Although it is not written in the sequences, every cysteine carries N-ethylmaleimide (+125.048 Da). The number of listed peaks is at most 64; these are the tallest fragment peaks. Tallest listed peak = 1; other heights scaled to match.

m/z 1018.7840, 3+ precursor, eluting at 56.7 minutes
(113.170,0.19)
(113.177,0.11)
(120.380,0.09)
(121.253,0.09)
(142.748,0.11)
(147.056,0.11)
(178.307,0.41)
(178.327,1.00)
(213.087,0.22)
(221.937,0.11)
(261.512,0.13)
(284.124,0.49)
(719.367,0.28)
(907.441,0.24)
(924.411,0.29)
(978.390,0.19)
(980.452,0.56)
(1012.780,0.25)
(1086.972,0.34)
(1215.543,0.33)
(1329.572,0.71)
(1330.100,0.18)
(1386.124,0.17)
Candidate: DPALCGSLTCKPEDDSQHSTPASTTSR
Est. probability: 0.90
Calculated mass: 3053.3342 Da | Error: -1.3 ppm | Share of listed intensity explained: 50% | Bond coverage: 7 of 26 | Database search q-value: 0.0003 | From protein: BZIP domain-containing protein (FGENESH: predicted gene_5.307, A0A0K3CI61) | Location: 411-437 | Stretches of unproven order: D1-P2, G6-L8, T9-H18, S19-T20, P21-R27
Fragment matches: 719.367 is y7; 907.441 is y9 +ST; 1086.972 is y19^2; 1215.543 is y22^2 +GSL; 1329.572 is y23^2 +C; 1386.124 is y24^2 +L; 924.411 is y24^3; 213.087 is b2 +DP; 284.124 is b3 +A; 1012.780 is precursor-18^3

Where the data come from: The study's record names Yarrowia lipolytica and Rhodotorula toruloides. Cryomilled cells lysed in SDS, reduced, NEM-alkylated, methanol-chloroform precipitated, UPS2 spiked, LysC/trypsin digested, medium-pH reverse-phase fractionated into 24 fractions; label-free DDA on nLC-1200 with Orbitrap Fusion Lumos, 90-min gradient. Recorded for this sample: strain: IFO0880; material: cells; method: label-free data-dependent acquisition, Orbitrap Fusion Lumos. Enzyme used for proteolysis: trypsin. Fragmentation technique: HCD.